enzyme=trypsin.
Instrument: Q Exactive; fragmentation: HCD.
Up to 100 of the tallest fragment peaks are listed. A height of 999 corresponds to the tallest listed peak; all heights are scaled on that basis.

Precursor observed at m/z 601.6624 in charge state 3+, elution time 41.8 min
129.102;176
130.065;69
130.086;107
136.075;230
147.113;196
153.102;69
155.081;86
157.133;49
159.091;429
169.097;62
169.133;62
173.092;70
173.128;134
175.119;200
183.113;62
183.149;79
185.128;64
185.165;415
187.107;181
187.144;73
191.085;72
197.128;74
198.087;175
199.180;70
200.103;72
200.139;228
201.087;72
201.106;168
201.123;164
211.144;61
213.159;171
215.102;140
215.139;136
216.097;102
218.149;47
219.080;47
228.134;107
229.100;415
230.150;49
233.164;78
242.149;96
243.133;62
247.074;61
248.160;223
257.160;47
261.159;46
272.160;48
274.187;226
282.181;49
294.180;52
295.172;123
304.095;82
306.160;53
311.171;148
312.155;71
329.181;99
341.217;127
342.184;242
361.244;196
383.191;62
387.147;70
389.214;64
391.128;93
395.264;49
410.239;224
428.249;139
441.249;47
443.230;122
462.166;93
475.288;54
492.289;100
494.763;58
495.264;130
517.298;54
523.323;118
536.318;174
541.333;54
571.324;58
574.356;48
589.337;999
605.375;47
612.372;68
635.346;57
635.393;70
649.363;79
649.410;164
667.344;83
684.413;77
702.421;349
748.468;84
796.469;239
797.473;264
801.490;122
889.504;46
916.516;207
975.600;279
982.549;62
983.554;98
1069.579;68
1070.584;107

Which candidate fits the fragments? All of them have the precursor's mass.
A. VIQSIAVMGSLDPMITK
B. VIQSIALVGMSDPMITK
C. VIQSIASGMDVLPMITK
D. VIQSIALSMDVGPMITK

C
Series b and y, matched ions: 11 for A, 11 for B, 14 for C and 11 for D.

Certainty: 99%
Fragment annotation: y5 at 589.337, a2 at 185.165, y6 at 702.421, internal LPM at 342.184, b4-18 at 410.239, y2 at 248.160, y8 at 916.516, y1 at 147.113, y3 at 361.244, y1-18 at 129.102, internal ASG-18 at 198.087, b2 at 213.159, internal IQS-18 at 311.171, b4 at 428.249, b3 at 341.217, y5^2 at 295.172, internal PMIT at 443.230, y7 at 801.490, b5-18 at 523.323, y1-17 at 130.086, internal ASG at 216.097, y4 at 492.289, internal IQS at 329.181, internal SGMD at 391.128, internal GMD at 304.095, y6-18 at 684.413, b6 at 612.372, y5-18 at 571.324, b5 at 541.333, y2-18 at 230.150, internal SIA at 272.160, internal VLPM at 441.249